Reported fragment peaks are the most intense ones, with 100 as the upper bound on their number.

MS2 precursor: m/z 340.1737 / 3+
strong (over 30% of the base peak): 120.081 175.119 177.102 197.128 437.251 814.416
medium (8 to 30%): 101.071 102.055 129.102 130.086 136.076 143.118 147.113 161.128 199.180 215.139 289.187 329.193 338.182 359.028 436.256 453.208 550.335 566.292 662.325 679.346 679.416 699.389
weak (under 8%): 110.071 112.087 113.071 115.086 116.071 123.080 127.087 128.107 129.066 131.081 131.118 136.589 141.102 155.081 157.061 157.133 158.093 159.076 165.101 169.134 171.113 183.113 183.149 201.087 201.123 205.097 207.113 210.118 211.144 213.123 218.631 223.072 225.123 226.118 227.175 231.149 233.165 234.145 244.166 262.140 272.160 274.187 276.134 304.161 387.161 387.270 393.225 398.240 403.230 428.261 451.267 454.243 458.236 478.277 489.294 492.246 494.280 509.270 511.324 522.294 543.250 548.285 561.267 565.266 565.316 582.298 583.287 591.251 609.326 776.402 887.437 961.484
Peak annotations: y7 814.416 | imm F 120.081 | y1 175.119 | a2 177.102 | y6 699.389 | y3 329.193 | y4 428.261 | y8 961.484 | b5 591.251 | int(DRD) 387.161 | y1-17 158.093 | imm R-17 112.087 | y3^2+ 165.101 | b2 205.097 | y2^2+ 136.589
Proposed sequence: GFDRDVGPR (99%)
Modified residues: none
Elemental formula: C43H67N15O14
Calculated mass: 1017.4992 Da
Error: +0.1 ppm
Explained intensity: 38%
Backbone bonds with an ion: 7 of 8
Order not fixed by the main ion series: R4-D5

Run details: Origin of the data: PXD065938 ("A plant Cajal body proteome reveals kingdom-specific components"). Species sampled: Nicotiana benthamiana. Conditions of this sample: material: leaf nuclear fractions and isolated Cajal bodies; extract: fluorescence-activated sorted nuclei and particles, crosslink reversed; method: label-free, Orbitrap Exploris 480, top20 HCD; pooled peak list. Protease used: trypsin. The software merged each recognised isotope cluster into one peak at charge 1.